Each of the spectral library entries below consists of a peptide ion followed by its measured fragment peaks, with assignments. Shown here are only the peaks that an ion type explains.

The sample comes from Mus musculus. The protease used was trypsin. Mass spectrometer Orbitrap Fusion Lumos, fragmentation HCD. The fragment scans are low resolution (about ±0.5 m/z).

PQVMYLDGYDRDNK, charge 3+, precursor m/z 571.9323
129.26 : 22.9 "y1-H2O"
136.25 : 48.0 "immonium Y"
147.27 : 14.9 "y1"
198.24 : 22.5 "a2"
226.51 : 100.0 "b2"
244.40 : 14.8 "y2-NH3"
261.34 : 56.5 "y2"
325.33 : 50.2 "b3"
434.61 : 52.2 "y7(2+)"
456.60 : 33.4 "b4"
492.12 : 19.6 "y8(2+)"
532.34 : 14.5 "y4"
548.63 : 22.3 "y9(2+)"
619.28 : 26.6 "b5"
630.21 : 53.2 "y10(2+)"
695.64 : 58.2 "y11(2+)"
727.55 : 42.3 "b12(2+)"
745.20 : 83.2 "y12(2+)"
982.63 : 14.1 "y8"
ID confidence: 0.99